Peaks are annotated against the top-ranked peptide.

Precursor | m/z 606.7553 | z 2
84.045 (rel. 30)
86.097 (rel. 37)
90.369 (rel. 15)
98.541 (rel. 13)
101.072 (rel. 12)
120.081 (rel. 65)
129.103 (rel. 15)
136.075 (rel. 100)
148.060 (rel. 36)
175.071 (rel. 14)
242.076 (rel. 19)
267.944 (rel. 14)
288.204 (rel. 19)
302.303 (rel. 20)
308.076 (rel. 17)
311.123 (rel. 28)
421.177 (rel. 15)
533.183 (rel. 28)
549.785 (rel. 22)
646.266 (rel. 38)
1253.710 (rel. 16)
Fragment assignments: 148.06 = y1 | 311.12 = y2 | 308.08 = b2 | 533.18 = b4 | 646.27 = b5 | 84.05 = imm E-H2O | 86.10 = imm L/I | 101.07 = imm Q | 136.08 = imm Y
Top hit: M[+15.9949]C[+57.0215]PQLQQYE (confidence 0.99)
Formula: C50H77N13O18S2
Calculated monoisotopic mass: 1211.4951 Da
Error: +0.8 ppm
Intensity explained: 57%
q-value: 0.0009
Taxon: Homo sapiens
Neutral mass: 1211.496 Da
Specificity: one end was not made by the enzyme

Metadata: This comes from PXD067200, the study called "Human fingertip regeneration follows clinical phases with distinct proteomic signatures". The sample is from Homo sapiens. Conditions of this sample: material: wound fluid; clinical group: fingertip amputation wound; treatment: silicone finger cap. The proteins had been digested by trypsin. Spectra from Q Exactive HF.